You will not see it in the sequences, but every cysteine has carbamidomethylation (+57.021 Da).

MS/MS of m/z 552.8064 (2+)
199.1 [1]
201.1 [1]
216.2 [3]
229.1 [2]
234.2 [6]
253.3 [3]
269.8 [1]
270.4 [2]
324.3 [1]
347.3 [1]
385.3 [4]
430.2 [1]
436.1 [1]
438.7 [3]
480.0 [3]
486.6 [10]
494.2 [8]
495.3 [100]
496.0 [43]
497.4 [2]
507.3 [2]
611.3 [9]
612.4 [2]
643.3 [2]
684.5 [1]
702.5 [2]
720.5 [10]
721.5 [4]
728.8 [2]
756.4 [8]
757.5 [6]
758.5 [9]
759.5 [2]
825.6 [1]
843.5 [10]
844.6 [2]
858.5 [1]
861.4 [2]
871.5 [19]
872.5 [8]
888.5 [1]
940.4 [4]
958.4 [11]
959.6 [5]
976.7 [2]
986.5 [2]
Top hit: DLRPEFLSK
Probability correct: 0.99
Could also be: nothing close
Modified residues: none | Monoisotopic mass: 1103.5975 Da | Error: +0.7 ppm | Intensity explained: 71% | Bonds covered: 7 of 8 | Protein: IrrE N-terminal-like domain-containing protein (Q84BM7) | Measured neutral mass: 1103.598 Da
Fragment assignments:
199.1 [1] "?"
201.1 [1] "a2"
216.2 [3] "y2-H2O"
229.1 [2] "b2"
234.2 [6] "y2"
253.3 [3] "?"
269.8 [1] "?"
270.4 [2] "?"
324.3 [1] "?"
347.3 [1] "?"
385.3 [4] "b3"
430.2 [1] "?"
436.1 [1] "?"
438.7 [3] "y7++"
480.0 [3] "?"
486.6 [10] "y8-H2O++"
494.2 [8] "y4"
495.3 [100] "y8++"
496.0 [43] "?"
497.4 [2] "?"
507.3 [2] "?"
611.3 [9] "b5"
612.4 [2] "b5 isotope"
643.3 [2] "?"
684.5 [1] "?"
702.5 [2] "?"
720.5 [10] "y6"
721.5 [4] "y6 isotope"
728.8 [2] "?"
756.4 [8] "?"
757.5 [6] "?"
758.5 [9] "b6"
759.5 [2] "b6 isotope"
825.6 [1] "?"
843.5 [10] "a7"
844.6 [2] "?"
858.5 [1] "y7-H2O"
861.4 [2] "?"
871.5 [19] "b7"
872.5 [8] "b7 isotope"
888.5 [1] "?"
940.4 [4] "b8-H2O"
958.4 [11] "b8"
959.6 [5] "b8 isotope"
976.7 [2] "?"
986.5 [2] "?"

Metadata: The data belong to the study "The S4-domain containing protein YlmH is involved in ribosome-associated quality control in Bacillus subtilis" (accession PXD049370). The sample under study is from Bacillus subtilis subsp. subtilis str. 168. Sample conditions: strain: 168; material: cells; medium: LB; extract: anti-FLAG affinity pull-down, in-gel tryptic digest. Digestion enzyme: trypsin. Mass spectrometer used: Q Exactive Plus. Fragment tolerance: 0.5 m/z.